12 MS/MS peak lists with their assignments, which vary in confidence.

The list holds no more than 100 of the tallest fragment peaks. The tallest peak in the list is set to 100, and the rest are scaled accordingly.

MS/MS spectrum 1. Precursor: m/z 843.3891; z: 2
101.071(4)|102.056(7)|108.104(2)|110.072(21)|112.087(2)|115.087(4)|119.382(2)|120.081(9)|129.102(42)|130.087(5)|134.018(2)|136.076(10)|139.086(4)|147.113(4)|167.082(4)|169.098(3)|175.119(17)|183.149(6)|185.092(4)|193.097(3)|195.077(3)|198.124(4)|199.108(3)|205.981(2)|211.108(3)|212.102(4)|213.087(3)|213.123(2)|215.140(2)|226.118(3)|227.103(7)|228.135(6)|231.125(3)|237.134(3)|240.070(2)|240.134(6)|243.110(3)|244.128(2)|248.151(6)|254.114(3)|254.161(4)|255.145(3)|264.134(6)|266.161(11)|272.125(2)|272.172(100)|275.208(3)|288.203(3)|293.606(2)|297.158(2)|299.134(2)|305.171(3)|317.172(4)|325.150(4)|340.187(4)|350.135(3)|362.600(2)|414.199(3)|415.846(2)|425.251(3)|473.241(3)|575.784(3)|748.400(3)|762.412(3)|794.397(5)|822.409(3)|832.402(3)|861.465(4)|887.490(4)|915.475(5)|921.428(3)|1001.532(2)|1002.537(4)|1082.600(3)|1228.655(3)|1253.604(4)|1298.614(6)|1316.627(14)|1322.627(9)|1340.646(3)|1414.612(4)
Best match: unidentified

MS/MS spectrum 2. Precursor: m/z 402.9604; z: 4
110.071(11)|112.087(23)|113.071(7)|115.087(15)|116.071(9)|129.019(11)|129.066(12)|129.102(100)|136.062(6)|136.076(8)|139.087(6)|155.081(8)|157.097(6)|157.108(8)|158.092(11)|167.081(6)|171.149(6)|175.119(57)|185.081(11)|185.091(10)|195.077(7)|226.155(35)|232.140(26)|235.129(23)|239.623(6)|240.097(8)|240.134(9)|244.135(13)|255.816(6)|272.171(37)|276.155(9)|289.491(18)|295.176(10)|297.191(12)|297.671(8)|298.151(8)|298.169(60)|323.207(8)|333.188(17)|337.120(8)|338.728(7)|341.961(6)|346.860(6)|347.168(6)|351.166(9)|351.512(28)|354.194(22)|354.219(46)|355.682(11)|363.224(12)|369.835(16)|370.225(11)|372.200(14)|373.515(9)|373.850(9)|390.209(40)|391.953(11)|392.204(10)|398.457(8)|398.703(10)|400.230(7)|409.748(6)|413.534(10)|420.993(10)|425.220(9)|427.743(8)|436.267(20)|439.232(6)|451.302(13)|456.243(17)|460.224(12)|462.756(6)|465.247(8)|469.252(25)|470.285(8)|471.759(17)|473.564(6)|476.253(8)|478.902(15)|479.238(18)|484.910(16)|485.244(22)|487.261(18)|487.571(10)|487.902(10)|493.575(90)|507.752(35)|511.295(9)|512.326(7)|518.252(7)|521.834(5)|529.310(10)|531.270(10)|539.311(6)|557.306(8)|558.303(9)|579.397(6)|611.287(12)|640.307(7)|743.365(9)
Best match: no confident match

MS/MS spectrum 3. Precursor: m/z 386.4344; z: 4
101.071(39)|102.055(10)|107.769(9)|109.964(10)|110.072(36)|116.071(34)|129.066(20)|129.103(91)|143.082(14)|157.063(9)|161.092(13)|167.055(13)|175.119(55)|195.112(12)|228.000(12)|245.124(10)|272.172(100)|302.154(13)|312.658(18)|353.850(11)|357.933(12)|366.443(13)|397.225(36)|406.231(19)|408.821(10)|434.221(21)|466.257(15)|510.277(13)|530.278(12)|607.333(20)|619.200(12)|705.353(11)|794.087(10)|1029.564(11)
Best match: no peptide assigned

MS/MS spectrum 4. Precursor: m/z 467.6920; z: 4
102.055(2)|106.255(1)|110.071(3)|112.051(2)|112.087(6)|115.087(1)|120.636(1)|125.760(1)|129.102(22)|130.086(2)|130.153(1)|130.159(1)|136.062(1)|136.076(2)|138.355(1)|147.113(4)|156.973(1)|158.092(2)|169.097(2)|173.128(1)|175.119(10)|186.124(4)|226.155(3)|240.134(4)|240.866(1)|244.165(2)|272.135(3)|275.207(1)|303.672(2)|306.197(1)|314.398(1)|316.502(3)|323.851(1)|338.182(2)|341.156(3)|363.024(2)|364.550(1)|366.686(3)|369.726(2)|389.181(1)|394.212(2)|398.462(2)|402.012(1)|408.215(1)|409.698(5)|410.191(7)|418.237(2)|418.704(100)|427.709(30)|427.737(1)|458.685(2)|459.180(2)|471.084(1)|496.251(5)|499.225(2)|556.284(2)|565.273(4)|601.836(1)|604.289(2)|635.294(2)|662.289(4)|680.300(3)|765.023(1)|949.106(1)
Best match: no reliable match

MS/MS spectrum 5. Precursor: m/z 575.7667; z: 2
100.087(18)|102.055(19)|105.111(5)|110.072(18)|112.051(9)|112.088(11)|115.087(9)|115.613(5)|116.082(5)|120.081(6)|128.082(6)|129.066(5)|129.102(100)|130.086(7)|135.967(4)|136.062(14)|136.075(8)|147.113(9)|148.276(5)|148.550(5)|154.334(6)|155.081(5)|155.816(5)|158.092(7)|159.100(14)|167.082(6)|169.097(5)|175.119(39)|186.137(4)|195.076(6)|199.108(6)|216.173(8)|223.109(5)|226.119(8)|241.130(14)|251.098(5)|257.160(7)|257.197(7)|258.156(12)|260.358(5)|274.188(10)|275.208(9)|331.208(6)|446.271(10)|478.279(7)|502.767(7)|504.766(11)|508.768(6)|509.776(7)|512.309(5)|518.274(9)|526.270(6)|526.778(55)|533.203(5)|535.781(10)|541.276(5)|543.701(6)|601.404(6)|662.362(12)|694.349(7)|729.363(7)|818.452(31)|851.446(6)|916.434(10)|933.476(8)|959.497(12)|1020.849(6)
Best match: unidentified

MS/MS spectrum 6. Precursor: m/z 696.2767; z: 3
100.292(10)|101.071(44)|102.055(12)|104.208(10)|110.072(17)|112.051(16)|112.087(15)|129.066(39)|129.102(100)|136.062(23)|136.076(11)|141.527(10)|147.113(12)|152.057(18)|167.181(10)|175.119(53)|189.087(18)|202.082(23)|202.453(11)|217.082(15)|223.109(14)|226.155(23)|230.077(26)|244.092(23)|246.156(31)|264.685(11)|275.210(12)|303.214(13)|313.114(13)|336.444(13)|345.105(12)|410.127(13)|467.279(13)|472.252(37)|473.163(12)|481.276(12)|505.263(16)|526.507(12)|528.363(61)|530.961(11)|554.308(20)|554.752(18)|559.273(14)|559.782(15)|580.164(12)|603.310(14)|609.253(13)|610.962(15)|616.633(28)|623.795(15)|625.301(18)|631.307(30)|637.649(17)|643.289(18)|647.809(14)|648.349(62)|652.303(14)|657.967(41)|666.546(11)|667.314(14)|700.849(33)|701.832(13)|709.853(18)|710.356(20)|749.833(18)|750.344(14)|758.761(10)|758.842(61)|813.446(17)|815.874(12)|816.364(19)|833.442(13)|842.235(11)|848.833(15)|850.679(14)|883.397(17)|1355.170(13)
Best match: GADNDGS[+79.9663]GSESGY[+79.9663]TTPKKR (0.70); GADNDGS[+79.9663]GSES[+79.9663]GYTTPKKR (0.10); GADNDGSGS[+79.9663]ESGY[+79.9663]TTPKKR (0.05); GADNDGS[+79.9663]GSESGYTT[+79.9663]PKKR (0.05)
Fragment matches (best match):
mz,ion
528.363,y4
758.842,y14-98^2
175.119,y1
101.071,a2
129.066,b2
244.092,b3
816.364,y15-98^2
112.087,Imm-R-17
623.795,y10^2
559.782,y9^2 13C
559.273,y9^2
667.314,y11^2
303.214,y2
102.055,Imm-E
345.105,int DND
473.163,b5
136.076,Imm-Y
264.685,y4^2

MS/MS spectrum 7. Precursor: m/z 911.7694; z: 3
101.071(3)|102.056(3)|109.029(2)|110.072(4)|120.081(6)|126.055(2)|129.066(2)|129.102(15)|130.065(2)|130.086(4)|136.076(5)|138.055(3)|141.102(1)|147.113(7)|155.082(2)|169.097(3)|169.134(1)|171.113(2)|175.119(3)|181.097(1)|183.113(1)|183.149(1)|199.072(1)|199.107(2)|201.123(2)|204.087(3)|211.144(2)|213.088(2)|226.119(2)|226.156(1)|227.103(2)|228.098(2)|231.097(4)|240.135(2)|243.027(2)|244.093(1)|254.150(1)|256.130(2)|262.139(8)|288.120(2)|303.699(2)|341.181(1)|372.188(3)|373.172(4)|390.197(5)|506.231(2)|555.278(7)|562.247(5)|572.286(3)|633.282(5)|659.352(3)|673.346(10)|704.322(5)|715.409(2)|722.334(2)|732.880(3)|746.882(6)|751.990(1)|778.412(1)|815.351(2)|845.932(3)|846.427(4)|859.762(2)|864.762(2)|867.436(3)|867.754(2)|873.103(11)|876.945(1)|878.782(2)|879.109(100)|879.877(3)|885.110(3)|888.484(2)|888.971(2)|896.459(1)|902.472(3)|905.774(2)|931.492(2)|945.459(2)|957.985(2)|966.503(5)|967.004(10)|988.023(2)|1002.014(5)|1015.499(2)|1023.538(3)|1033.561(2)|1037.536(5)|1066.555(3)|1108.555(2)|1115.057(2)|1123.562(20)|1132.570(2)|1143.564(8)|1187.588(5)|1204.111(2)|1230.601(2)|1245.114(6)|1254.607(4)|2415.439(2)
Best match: ASSLLSRFS[+79.9663]REEFPTLQAAGDQDK (0.60); ASS[+79.9663]LLSRFSREEFPTLQAAGDQDK (0.15); ASSLLS[+79.9663]RFSREEFPTLQAAGDQDK (0.10); AS[+79.9663]SLLSRFSREEFPTLQAAGDQDK (0.10)
Fragment matches (best match):
mz,ion
879.109,precursor-98^3
1123.562,b21-98^2
129.102,y1-18
967.004,b17-98^2 13C
673.346,b12-98^2
262.139,y2
1143.564,y11
147.113,y1
746.882,b13-98^2
1245.114,b23-98^2
120.081,Imm-F
633.282,y6
1002.014,b18-98^2
390.197,y3
1037.536,b19-98^2
1187.588,b22-98^2
966.503,b17-98^2
704.322,y7
562.247,y5
130.086,y1-17
846.427,b15-98^2 13C
373.172,y3-17
902.472,b16-98^2
572.286,y11^2
102.056,Imm-E
101.071,Imm-Q
845.932,b15-98^2
372.188,y3-18
945.459,y9
228.098,b3-18
201.123,int SL
171.113,int PT-28
1015.499,b17^2
815.351,y8-17
931.492,b9-98
715.409,b7
199.107,int PT
722.334,b12^2
129.066,int AG
183.113,int SL-18
341.181,b4-18
181.097,int PT-18
244.093,int DQ

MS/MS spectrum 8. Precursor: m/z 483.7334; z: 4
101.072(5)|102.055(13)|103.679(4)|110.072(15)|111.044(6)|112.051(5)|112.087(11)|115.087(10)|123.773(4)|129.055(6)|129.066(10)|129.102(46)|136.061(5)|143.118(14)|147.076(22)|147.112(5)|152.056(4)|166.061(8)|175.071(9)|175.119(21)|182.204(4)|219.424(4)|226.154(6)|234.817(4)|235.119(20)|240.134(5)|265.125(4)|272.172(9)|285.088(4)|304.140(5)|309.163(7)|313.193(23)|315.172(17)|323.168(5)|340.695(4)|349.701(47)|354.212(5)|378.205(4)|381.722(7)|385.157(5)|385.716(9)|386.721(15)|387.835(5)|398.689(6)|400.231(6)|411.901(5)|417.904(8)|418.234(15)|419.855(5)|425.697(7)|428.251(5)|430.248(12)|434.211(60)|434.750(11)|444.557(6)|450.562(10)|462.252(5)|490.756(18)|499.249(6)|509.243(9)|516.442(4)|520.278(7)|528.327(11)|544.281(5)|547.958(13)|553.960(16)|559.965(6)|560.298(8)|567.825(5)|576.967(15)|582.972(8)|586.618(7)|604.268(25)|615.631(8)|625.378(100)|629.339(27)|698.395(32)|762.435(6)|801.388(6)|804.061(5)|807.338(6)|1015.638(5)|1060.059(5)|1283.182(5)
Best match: SSTGRDSKSS[+79.9663]PHPKQPR (0.55); SSTGRDS[+79.9663]KSSPHPKQPR (0.25); SSTGRDSKS[+79.9663]SPHPKQPR (0.20)
Fragment matches (best match):
mz,ion
625.378,y5
604.268,b6
313.193,y5^2
147.076,a2
175.119,y1
315.172,int TGR
110.072,Imm-H
430.248,y7^2
112.087,Imm-R-17
528.327,y4
175.071,b2
272.172,y2
615.631,y16^3
381.722,y6^2
762.435,y6
801.388,b8-18
400.231,y3
101.072,Imm-Q
354.212,int PKQ

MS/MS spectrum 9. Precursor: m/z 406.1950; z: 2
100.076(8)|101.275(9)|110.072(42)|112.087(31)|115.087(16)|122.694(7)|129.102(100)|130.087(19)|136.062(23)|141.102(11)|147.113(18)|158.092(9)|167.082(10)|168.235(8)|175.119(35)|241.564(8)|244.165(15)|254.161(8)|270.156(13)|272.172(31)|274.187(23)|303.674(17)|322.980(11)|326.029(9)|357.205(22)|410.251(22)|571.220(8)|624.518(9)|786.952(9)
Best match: no reliable match

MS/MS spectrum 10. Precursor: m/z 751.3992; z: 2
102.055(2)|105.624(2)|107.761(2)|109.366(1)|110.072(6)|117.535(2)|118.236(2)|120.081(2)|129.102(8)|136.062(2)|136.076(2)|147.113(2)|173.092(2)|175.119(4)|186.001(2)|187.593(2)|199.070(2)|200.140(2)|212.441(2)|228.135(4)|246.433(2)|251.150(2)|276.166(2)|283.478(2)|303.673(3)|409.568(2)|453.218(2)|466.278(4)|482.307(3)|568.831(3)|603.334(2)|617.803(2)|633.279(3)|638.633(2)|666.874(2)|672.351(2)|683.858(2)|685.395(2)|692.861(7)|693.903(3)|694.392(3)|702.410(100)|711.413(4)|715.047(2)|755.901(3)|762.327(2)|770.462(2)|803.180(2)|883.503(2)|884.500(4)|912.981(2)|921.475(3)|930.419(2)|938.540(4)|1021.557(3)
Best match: no confident match

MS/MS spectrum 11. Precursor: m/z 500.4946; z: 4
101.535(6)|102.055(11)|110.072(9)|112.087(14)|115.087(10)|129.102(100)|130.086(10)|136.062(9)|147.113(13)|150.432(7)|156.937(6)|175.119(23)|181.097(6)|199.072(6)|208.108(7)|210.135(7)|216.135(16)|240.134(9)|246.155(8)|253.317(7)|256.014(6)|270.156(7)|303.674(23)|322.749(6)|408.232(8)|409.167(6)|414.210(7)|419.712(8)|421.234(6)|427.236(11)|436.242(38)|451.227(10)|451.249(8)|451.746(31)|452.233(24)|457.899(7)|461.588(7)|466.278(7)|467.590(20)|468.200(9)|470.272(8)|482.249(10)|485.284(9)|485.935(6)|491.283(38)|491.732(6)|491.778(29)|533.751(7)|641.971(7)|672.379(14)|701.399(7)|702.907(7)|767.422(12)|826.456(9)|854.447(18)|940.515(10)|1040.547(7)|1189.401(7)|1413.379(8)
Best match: no reliable match

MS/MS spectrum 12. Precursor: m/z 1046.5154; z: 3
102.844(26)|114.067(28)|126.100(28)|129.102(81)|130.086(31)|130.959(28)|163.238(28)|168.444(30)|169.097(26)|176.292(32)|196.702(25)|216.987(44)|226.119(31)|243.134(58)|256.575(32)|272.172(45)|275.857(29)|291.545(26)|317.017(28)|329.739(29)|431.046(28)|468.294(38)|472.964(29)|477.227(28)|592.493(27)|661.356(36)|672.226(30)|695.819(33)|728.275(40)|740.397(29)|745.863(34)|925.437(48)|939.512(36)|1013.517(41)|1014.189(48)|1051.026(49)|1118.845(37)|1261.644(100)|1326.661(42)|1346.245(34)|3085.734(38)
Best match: unassigned

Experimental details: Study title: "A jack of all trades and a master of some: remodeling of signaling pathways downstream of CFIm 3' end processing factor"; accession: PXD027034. Organism of origin: Homo sapiens. Mass spectrometer: Q Exactive HF.